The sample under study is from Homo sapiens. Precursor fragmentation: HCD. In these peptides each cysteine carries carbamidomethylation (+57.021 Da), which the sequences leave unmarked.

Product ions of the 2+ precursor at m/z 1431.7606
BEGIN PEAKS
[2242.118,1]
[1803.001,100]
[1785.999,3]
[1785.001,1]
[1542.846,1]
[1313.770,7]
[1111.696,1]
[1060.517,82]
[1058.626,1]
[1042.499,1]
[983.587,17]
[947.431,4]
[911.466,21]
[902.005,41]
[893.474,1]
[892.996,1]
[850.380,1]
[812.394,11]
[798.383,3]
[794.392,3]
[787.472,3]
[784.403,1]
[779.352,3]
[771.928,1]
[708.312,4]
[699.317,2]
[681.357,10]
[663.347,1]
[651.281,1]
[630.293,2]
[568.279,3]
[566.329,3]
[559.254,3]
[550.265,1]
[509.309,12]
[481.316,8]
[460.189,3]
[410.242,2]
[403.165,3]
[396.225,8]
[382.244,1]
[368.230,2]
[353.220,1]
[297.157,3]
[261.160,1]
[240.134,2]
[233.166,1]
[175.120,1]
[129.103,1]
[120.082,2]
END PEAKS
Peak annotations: 175.120 y1 +R, 787.472 y7, 983.587 y9 +PV, 1111.696 y10 +K, 1313.770 y12 +TT, 1542.846 y14 +ND, 771.928 y14++, 1803.001 y16 +FL, 902.005 y16++, 1060.517 b9, 1785.001 y16-H2O, 1785.999 y16-NH3, 892.996 y16-H2O++, 893.474 y16-NH3++, 233.166 internal-FL-CO, 261.160 internal-FL, 382.244 internal-KPVG, 120.082 immonium F
Possible peptides:
* KSMVEQ(+0.98)LDKFLNDTTKPVGLLLSER, tentative
* KSMVEQLDKFLNDTTKPVGLLLSER selected as M+1, doubtful
The 1 Da shift has two readings: isotope or deamidation.
Protein match: BRCA2 and CDKN1A-interacting protein (BCCIP, Q9P287)
Protein's organism: Homo sapiens
Neutral mass: 2861.507 Da